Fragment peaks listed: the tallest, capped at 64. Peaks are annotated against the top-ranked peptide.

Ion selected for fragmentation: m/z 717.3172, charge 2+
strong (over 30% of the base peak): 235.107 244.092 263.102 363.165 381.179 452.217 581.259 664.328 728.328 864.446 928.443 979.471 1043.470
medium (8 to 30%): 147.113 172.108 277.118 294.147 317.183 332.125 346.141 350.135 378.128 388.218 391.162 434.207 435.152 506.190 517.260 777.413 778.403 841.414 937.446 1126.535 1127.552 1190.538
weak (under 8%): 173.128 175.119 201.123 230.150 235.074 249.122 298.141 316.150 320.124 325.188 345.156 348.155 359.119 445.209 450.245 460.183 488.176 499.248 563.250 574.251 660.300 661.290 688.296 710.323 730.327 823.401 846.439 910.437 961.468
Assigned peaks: 244.092 is b3+, 728.328 is y6+, 664.328 is y6-CH4SO+, 864.446 is y8-CH4SO+, 979.471 is y9-CH4SO+, 928.443 is y8+, 452.217 is y4+, 235.107 is internal-DF-CO, 1043.470 is y9+, 381.179 is y3+, 263.102 is internal-DF, 581.259 is y5+, 363.165 is y3-H2O+, 388.218 is y4-CH4SO+, 841.414 is y7+, 294.147 is y2+, 777.413 is y7-CH4SO+, 517.260 is y5-CH4SO+, 277.118 is y2-NH3+, 317.183 is y3-CH4SO+, 506.190 is b5+, 378.128 is internal-DFD, 147.113 is y1+, 1126.535 is y10-CH4SO+, 435.152 is internal-GDFD, 350.135 is internal-FDS, 434.207 is y4-H2O+, 1190.538 is y10+, 391.162 is b4+, 332.125 is internal-FDS-H2O, 563.250 is y5-H2O+, 316.150 is internal-DSL, 348.155 is internal-FEA, 230.150 is y2-CH4SO+, 298.141 is internal-DSL-H2O, 488.176 is b5-H2O+, 235.074 is internal-SM[Oxidation], 201.123 is internal-SL, 688.296 is b7-H2O+, 910.437 is y8-H2O+, 320.124 is internal-GDF, 823.401 is y7-H2O+, 710.323 is y6-H2O+, 173.128 is internal-SL-CO
Candidates, best first:
* AGDFDSLFEASM[Oxidation]K	99%
Formula: C62H92N14O23S | Backbone bonds with an ion: 10 of 12 | Precursor neutral mass: 1432.620 Da

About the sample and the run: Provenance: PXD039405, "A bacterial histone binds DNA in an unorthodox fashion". Sample conditions: organism: Bdellovibrio bacteriovorus; material: cells; extract: whole cell extract; method: Q Exactive, HCD, 120 min gradient. Peptides were generated by digestion with trypsin. Ions fragmented via HCD.